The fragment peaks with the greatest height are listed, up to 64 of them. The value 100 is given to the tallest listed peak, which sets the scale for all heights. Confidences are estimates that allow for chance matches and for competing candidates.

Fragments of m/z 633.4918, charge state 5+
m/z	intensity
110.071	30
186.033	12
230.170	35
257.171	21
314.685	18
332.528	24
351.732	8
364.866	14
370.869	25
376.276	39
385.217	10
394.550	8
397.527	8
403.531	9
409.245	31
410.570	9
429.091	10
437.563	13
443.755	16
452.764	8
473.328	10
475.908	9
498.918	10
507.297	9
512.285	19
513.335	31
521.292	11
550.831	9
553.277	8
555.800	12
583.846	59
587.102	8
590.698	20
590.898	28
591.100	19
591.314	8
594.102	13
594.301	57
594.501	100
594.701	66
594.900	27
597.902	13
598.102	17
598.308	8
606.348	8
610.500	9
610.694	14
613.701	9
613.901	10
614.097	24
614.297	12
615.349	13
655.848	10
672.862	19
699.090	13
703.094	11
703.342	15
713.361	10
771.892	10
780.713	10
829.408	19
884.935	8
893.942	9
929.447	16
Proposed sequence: (tmt)-K(tmt)DDS(ph)HSAEDS(ph)EDEK(tmt)DDHK(tmt)
Confidence: 0.65
Could also be: (tmt)-K(tmt)DDSHS(ph)AEDS(ph)EDEK(tmt)DDHK(tmt) [0.35]
The doubt is over which residue is modified.
Explained peaks (best match):
| m/z | ion |
|---|---|
| 110.071 | imm. H |
| 230.170 | whole tag |
| 257.171 | y2++ |
| 314.685 | y3++ |
| 351.732 | b2++ |
| 376.276 | y1 |
| 403.531 | b6+++ |
| 409.245 | b3++ |
| 410.570 | y6+++ |
| 443.755 | b4-H3PO4++ |
| 512.285 | b5-H3PO4++ |
| 513.335 | y2 |
| 550.831 | y5++ |
| 555.800 | b6-H3PO4++ |
| 591.314 | b7-H3PO4++ |
| 606.348 | y6-H2O++ |
| 613.901 | prec-H3PO4^5 |
| 614.097 | prec-H3PO4^5 13C |
| 614.297 | prec-H3PO4^5 13C2 |
| 615.349 | y6++ |
| 672.862 | y7++ |
| 713.361 | b9-H3PO4++ |
| 771.892 | y9-H3PO4++ |
| 829.408 | y10-H3PO4++ |
| 929.447 | y12-H3PO4++ |

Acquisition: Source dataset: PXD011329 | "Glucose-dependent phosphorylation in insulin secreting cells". The sample was sourced from Rattus norvegicus. Sample conditions: strain: INS-1E; material: cell lysate; medium: Krebs-Ringer bicarbonate HEPES buffer; extract: TiO2 phosphopeptide-enriched; multiplexed conditions: high glucose 16.7 mM and low glucose 2.5 mM at 5, 30 and 60 min. The peptides result from digestion with trypsin. MS instrument: LTQ Orbitrap Elite.